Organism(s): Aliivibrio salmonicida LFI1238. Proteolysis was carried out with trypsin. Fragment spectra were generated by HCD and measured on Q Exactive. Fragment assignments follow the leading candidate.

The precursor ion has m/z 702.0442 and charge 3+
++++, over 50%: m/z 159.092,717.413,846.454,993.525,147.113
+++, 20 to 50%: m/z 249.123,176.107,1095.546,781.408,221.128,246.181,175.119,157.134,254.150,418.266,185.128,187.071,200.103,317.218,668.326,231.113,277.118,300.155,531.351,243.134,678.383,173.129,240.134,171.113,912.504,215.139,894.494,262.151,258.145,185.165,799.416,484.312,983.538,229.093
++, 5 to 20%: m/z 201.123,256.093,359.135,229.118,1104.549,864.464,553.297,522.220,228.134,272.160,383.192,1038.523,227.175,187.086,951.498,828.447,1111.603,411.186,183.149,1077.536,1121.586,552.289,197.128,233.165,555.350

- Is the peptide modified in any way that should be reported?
  No, none.

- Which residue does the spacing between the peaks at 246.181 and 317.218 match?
  For a gap of 71.037, the match is alanine (A), with residue mass 71.037.

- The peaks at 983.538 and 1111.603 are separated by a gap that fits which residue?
  The gap is 128.065, which matches glutamine (Q), residue mass 128.059.

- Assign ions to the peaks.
  147.11 -> y1; 157.13 -> internal-LA-CO; 171.11 -> internal-GI; 185.13 -> internal-LA; 187.07 -> b2; 197.13 -> internal-LT-H2O; 200.10 -> internal-AQ; 201.12 -> y4-NH3(2+); 215.14 -> internal-LT; 227.18 -> internal-LL; 240.13 -> internal-EK-H2O; 243.13 -> internal-IE; 246.18 -> y2; 249.12 -> internal-FE-CO; 258.15 -> internal-EK; 272.16 -> a3; 277.12 -> internal-FE; 300.16 -> b3; 317.22 -> y3; 411.19 -> b4-H2O; 418.27 -> y4; 484.31 -> internal-KELL; 531.35 -> y5; 552.29 -> y10-H2O(2+); 668.33 -> b6-H2O; 717.41 -> y7; 781.41 -> b7-H2O; 799.42 -> b7; 828.45 -> y8-H2O; 846.45 -> y8; 894.49 -> b8-H2O; 912.50 -> b8; 983.54 -> b9; 993.53 -> y9; 1104.55 -> y10-NH3; 1111.60 -> b10; 1121.59 -> y10

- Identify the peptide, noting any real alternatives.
  EGIEKELLAQFEGELTAVK
How sure: 99%

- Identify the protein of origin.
  Fe/S biogenesis protein NfuA (nfuA, B6ENV8), residues 163 to 181.

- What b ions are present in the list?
  b2, b3, b7, b8, b9 and b10.